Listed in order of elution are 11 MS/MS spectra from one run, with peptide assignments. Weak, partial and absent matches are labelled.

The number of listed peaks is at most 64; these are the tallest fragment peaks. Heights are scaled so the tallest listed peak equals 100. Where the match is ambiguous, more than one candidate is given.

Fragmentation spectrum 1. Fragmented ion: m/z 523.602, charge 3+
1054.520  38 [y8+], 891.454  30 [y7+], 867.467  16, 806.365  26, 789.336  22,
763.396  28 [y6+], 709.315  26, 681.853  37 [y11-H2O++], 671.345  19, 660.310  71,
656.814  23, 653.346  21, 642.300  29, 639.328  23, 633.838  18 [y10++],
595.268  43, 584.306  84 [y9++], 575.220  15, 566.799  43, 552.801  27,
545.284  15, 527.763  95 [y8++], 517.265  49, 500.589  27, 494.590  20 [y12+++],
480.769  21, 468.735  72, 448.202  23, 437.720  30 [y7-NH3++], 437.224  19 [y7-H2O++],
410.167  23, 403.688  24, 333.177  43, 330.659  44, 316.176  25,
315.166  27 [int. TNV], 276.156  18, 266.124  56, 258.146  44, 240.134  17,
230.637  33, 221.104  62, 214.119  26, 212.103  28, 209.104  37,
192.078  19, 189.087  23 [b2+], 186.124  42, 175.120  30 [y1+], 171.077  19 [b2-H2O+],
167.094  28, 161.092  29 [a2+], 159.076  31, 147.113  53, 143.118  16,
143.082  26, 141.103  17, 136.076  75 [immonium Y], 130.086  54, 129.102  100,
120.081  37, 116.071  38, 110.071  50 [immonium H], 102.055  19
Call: STNVIYQAH[Carbamidomethyl]HVSR
Confidence in the match: speculative, 35%
Next best: STNVIYQAHH[Carbamidomethyl]VSR (speculative, 35%)
The site of the modification is ambiguous.
Measured neutral mass: 1567.784 Da

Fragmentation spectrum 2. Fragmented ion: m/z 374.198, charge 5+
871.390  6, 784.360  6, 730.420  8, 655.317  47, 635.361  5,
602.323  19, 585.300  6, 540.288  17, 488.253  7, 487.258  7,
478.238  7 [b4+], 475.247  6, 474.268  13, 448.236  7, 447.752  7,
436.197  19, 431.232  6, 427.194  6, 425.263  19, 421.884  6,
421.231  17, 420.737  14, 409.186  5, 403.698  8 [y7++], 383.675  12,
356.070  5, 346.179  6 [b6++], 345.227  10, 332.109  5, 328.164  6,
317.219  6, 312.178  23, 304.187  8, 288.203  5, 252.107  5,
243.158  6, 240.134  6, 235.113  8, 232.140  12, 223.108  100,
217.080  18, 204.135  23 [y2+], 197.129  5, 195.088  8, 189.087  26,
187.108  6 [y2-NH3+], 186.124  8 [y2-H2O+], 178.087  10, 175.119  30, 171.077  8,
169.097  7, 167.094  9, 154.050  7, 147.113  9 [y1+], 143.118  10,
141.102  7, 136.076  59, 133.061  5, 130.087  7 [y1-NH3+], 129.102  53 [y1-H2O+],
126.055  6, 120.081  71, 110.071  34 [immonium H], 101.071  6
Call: DKPHVNVGTIGH[Carbamidomethyl]VDHGK
Confidence in the match: speculative, 15%
Next best: DKPHVNVGTIGHVDH[Carbamidomethyl]GK (speculative, 15%); DKPHVNVGTIGHVD[Carbamidomethyl]HGK (speculative, 10%)
The site of the modification is ambiguous.
Measured neutral mass: 1865.954 Da

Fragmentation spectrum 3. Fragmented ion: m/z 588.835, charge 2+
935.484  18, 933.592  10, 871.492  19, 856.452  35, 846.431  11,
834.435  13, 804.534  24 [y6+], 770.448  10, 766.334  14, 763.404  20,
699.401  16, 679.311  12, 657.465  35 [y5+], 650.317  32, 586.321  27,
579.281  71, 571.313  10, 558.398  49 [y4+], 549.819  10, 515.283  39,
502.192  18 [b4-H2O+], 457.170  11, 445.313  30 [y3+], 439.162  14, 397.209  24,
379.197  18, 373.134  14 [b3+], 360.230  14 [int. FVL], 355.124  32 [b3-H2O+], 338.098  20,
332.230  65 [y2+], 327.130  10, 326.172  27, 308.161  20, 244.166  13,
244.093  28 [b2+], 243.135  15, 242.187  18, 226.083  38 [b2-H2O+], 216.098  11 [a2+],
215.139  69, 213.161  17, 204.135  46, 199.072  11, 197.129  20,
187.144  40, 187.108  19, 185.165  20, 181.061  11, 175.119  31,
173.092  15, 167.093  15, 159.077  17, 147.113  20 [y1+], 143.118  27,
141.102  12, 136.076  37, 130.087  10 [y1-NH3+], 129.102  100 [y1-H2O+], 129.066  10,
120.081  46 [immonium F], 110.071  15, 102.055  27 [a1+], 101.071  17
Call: ENEFVLIK[Carbamidomethyl]K
Confidence in the match: fair, 70%
Next best: ENEFVLLK[Carbamidomethyl]K (speculative, 5%)
The sequence fits with Ile and with Leu.
Measured neutral mass: 1175.655 Da

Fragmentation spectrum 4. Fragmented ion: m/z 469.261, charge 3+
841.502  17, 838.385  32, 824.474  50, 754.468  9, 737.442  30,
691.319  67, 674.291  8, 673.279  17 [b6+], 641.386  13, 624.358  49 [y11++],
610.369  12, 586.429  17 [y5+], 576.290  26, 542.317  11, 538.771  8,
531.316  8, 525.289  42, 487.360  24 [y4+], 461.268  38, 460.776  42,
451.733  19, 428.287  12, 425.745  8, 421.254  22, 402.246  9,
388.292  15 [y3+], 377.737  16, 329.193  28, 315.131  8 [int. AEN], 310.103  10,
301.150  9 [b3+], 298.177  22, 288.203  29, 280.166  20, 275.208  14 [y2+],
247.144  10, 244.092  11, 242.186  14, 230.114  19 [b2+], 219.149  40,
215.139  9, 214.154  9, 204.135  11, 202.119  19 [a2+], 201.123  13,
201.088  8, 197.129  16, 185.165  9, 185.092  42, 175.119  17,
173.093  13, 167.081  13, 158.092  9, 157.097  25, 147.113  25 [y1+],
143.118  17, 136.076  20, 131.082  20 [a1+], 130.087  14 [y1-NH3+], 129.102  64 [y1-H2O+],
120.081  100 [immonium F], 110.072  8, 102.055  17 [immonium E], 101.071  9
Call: [Carbamidomethyl]-TAAENEFVVLKK
Confidence in the match: fair, 70%
Next best: none
Measured neutral mass: 1404.761 Da

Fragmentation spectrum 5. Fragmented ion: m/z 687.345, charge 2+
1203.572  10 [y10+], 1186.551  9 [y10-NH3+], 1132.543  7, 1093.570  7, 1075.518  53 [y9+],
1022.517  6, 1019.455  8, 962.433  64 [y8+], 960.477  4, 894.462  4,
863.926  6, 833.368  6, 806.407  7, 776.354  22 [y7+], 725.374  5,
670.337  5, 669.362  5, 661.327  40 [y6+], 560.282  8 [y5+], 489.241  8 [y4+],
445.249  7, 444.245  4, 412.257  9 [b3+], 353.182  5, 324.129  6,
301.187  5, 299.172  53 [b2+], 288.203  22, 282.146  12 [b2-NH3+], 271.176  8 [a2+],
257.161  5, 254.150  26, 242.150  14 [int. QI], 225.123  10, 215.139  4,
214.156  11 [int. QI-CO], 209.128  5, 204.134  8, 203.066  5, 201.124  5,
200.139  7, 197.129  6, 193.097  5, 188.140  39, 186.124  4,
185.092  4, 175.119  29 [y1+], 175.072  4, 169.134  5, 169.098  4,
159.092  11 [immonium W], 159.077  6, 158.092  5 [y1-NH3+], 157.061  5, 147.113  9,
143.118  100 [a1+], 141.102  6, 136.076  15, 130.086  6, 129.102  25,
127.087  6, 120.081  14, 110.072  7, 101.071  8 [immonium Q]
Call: [Carbamidomethyl]-LQIWDTAGQER
Confidence in the match: fair, 65%
Next best: [Carbamidomethyl]-LQLWDTAGQER (speculative, 20%)
The sequence fits with Ile and with Leu.
Measured neutral mass: 1372.675 Da

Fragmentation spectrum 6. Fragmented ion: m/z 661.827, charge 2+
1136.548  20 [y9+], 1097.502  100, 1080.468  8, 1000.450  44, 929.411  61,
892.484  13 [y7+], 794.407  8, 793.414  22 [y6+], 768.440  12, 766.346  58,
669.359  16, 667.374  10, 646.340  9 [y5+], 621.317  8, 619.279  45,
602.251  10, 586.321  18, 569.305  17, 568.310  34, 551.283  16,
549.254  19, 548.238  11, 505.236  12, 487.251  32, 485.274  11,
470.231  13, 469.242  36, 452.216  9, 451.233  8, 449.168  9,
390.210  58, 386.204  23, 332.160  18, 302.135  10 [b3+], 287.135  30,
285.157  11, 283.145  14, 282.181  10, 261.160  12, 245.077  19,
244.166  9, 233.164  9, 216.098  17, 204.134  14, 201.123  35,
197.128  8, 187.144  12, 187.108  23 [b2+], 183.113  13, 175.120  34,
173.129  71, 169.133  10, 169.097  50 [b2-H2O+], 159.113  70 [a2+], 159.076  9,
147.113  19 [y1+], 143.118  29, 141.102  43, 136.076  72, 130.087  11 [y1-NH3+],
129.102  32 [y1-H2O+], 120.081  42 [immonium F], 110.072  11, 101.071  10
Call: SVDEVFD[Carbamidomethyl]EVVK
Confidence in the match: tentative, 40%
Next best: SVDEVFDE[Carbamidomethyl]VVK (speculative, 35%)
The site of the modification is ambiguous.
Measured neutral mass: 1321.639 Da

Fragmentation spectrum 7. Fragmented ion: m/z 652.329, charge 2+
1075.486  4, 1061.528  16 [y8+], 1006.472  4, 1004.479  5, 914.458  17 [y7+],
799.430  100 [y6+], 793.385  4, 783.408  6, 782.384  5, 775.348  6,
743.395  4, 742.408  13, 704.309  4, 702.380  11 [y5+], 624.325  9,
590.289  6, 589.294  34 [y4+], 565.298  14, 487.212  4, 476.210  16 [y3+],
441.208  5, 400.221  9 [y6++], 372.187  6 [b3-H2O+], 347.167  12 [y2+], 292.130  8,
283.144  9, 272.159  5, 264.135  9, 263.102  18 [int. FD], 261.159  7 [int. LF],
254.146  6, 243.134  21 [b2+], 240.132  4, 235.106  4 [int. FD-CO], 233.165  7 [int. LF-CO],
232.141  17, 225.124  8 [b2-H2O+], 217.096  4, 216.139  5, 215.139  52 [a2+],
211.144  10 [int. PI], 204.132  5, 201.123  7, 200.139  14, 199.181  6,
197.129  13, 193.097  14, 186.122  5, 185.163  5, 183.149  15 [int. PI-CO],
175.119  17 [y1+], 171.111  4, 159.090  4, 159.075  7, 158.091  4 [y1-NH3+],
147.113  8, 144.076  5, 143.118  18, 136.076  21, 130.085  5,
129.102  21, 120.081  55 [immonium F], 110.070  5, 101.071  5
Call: ELFDPIIED[Carbamidomethyl]R
Confidence in the match: fair, 70%
Next best: none
Measured neutral mass: 1302.643 Da

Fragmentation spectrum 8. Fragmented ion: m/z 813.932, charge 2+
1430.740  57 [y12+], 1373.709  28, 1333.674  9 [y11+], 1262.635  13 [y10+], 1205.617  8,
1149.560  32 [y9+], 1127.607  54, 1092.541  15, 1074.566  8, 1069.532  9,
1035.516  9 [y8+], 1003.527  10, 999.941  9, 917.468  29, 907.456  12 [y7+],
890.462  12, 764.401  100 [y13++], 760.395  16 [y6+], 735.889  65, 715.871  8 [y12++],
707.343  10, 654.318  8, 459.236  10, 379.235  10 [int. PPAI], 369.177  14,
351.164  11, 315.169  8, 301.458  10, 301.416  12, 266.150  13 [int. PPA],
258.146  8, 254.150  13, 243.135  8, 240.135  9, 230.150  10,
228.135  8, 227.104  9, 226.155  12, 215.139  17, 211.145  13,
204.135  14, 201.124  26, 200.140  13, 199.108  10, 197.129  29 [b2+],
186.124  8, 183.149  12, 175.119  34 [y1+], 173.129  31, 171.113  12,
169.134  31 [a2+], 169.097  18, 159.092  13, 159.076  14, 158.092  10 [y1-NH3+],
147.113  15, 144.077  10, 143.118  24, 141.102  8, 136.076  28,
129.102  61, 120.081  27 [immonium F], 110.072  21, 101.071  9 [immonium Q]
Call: VPPAINQFTQALD[Carbamidomethyl]R
Confidence in the match: fair, 70%
Next best: none
Measured neutral mass: 1625.849 Da

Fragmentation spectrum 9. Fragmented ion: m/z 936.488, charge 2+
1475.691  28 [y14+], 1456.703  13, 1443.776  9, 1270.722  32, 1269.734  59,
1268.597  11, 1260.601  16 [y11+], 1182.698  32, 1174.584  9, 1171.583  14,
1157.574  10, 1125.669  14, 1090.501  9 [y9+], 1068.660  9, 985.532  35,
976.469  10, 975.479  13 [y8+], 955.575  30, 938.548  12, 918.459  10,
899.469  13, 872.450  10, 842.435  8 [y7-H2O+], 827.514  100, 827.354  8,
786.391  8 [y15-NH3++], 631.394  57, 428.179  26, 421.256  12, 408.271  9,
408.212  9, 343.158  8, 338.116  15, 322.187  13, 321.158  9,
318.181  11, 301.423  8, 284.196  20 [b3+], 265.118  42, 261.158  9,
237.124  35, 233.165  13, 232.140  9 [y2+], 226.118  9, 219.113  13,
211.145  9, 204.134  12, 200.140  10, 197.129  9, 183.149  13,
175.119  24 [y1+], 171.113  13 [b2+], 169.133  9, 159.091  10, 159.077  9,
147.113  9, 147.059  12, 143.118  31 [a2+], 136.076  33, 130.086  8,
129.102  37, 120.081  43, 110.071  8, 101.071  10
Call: IGIIGGTGLDDSE[Carbamidomethyl]ILEGR
Confidence in the match: speculative, 15%
Next best: IGIIGGTGLDDSEILE[Carbamidomethyl]GR (speculative, 15%); IGIIGGTGLDD[Carbamidomethyl]SEILEGR (speculative, 5%)
The site of the modification is ambiguous.
Measured neutral mass: 1870.961 Da

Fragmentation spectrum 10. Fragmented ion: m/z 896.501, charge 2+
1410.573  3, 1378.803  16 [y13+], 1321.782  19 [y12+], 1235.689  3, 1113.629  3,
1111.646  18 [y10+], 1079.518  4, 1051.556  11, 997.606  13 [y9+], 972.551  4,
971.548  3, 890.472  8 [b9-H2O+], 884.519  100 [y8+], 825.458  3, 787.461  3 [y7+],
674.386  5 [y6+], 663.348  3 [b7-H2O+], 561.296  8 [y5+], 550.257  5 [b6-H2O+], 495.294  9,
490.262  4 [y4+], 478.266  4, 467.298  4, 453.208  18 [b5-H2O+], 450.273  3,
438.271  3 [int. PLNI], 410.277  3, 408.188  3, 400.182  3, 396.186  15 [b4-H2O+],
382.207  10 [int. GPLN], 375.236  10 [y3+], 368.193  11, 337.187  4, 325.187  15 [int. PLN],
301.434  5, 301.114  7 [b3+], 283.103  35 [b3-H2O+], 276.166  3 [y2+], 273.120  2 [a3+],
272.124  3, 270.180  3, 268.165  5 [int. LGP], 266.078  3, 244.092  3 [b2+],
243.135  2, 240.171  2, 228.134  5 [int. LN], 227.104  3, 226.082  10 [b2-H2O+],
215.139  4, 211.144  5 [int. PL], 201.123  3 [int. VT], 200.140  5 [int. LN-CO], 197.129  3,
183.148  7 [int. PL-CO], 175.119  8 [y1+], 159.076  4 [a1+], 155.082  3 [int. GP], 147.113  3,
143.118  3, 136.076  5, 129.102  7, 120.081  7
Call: E[Carbamidomethyl]GGLGPLNIPLLADVTR
Confidence in the match: fair, 65%
Next best: [Carbamidomethyl]-EGGLGPLNIPLLADVTR (speculative, 5%)
The site of the modification is ambiguous.
Measured neutral mass: 1790.987 Da

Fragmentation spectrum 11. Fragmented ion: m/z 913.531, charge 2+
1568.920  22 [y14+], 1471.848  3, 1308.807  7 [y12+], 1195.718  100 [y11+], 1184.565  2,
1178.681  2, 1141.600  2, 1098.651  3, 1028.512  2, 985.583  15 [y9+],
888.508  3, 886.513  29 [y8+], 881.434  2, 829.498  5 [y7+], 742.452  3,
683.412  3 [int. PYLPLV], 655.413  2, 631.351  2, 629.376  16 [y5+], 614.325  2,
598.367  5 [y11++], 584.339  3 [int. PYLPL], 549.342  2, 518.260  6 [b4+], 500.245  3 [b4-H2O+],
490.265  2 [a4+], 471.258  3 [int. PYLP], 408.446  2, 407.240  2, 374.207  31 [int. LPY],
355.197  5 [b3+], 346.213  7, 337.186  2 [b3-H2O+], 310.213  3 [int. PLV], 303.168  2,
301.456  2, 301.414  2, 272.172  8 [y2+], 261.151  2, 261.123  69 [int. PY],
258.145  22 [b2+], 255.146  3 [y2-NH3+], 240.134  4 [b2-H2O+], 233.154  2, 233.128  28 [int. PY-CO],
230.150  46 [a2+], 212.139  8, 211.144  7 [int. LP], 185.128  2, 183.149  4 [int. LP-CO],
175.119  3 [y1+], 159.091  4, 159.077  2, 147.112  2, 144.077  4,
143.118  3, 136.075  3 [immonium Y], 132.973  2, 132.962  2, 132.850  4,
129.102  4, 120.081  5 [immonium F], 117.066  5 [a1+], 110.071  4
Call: [Carbamidomethyl]-SLPYLPLVGSLPFLPR
Confidence in the match: fair, 65%
Next best: none
Measured neutral mass: 1825.047 Da

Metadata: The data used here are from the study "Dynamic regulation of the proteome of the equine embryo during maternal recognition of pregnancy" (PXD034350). The sample originates from Equus caballus. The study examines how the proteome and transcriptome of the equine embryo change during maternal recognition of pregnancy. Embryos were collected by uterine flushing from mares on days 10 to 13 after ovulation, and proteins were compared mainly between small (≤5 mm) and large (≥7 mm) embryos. Sample details: material: embryo (conceptus). Digestion protease: trypsin. The measurements used Q Exactive HF as the mass spectrometer and HCD for fragmentation.